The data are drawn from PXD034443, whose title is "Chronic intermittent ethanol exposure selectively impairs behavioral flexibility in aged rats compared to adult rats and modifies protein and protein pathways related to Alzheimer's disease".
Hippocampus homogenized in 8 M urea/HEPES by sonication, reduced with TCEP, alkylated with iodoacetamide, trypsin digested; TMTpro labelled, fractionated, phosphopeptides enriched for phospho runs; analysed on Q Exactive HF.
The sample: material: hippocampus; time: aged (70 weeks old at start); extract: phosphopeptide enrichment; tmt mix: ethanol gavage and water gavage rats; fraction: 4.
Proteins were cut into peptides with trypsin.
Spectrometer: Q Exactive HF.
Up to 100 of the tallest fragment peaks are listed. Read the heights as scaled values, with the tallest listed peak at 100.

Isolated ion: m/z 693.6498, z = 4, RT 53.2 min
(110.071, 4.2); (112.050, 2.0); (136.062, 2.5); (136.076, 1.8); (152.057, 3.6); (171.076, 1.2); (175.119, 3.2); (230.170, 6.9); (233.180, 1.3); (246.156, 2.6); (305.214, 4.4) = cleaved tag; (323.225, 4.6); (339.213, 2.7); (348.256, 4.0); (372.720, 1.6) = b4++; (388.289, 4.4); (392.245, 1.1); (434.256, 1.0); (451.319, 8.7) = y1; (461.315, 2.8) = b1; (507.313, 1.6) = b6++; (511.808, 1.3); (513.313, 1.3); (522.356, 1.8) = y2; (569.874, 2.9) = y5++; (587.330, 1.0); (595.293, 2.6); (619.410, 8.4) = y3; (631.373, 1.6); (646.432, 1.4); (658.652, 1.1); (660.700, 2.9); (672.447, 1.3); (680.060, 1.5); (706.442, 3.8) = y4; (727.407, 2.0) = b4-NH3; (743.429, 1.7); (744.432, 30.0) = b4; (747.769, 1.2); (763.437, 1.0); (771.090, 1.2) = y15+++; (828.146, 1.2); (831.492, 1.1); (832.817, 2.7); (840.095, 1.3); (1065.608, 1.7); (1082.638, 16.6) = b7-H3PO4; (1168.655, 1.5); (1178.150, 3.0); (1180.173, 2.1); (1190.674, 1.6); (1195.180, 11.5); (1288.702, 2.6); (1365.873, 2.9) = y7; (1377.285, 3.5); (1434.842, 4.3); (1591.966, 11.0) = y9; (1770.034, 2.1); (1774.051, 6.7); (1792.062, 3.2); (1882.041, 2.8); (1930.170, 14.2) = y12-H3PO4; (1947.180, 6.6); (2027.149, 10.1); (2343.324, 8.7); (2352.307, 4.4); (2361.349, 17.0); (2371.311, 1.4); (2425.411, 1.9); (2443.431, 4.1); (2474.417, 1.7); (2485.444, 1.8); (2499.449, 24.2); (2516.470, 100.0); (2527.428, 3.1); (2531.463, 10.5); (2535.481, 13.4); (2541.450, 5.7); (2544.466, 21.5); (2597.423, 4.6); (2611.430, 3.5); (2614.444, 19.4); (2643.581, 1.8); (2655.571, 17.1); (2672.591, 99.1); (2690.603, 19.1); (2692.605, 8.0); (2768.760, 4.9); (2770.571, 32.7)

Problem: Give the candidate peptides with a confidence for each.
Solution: (tmtpro)-RPADIRS(ph)PEQVK(tmtpro)SPAK(tmtpro)
Confidence: 99%
Not ruled out: none